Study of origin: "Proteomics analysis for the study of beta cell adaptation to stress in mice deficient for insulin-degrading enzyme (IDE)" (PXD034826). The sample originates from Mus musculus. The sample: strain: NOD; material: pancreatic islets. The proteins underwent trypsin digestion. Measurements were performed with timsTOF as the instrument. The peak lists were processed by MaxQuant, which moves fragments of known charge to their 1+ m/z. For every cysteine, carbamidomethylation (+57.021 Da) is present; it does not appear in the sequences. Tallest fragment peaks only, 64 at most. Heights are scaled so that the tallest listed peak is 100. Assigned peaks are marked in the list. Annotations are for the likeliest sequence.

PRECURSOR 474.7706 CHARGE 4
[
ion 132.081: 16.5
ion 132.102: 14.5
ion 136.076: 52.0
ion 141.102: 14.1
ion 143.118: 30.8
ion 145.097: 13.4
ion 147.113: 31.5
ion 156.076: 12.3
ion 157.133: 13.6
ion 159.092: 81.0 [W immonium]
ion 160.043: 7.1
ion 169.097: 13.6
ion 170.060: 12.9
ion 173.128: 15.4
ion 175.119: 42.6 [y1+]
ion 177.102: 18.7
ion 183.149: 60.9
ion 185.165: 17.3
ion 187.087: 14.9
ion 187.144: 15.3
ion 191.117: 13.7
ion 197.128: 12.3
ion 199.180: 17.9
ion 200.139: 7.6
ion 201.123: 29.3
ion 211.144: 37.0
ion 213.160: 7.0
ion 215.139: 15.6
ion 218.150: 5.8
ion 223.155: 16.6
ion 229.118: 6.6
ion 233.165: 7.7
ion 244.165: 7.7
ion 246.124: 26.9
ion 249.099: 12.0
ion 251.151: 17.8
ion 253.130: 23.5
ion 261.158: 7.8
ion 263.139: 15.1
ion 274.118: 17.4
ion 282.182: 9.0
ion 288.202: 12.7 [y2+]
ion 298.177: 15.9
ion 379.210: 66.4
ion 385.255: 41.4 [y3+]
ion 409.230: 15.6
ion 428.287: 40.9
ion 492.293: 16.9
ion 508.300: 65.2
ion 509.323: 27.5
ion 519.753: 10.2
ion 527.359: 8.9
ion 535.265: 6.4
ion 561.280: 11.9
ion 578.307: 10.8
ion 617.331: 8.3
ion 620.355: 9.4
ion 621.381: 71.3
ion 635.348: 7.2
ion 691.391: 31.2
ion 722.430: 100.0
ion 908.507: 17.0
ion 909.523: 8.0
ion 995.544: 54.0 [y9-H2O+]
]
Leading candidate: WRGLSALVTQAAWAPLR
Estimated probability: 60%
Observed mass: 1895.053 Da